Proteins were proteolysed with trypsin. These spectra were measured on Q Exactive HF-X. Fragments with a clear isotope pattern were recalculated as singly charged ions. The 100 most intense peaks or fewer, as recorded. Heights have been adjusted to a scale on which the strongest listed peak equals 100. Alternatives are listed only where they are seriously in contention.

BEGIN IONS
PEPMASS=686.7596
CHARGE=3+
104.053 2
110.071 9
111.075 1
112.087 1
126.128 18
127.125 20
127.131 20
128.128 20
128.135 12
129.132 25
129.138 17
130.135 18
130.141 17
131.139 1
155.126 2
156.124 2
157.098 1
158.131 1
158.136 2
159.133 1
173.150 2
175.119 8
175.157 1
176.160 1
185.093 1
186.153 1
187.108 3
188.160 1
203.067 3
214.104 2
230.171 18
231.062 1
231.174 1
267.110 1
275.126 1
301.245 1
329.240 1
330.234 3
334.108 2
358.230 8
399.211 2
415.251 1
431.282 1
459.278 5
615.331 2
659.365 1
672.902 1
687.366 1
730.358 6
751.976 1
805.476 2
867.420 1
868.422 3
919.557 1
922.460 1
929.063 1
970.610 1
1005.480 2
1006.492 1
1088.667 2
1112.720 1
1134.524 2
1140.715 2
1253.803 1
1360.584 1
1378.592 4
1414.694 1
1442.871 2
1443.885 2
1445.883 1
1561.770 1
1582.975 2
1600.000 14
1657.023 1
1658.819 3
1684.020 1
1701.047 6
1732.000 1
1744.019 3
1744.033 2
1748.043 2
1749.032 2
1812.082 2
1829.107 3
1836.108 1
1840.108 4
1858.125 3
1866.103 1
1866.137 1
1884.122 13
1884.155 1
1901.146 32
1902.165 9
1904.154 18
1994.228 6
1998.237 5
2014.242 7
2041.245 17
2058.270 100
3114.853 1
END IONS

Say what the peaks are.
112.09: R-NH3 immonium; 126.13: reporter; 127.13: reporter; 127.13: reporter; 128.13: reporter; 128.14: reporter; 129.13: reporter; 129.14: reporter; 130.14: reporter; 130.14: reporter; 131.14: reporter; 175.12: y1+; 230.17: whole tag; 231.17: whole tag isotope; 330.23: a1+; 358.23: b1+; 431.28: a2+; 459.28: b2+; 751.98: y10++; 805.48: y5+; 970.61: b5+; 1088.67: y8+; 1112.72: a7+; 1140.72: b7+; 1253.80: b8+; 1582.98: y11-NH3+; 1600.00: y11+; 1684.02: y12-NH3+; 1701.05: y12+; 1866.14: b12-H2O+; 1884.16: b12+; 2058.27: p+

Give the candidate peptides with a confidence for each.
(+229.16)-QTPGK(+229.16)GLISGK(+229.16)ER (0.99)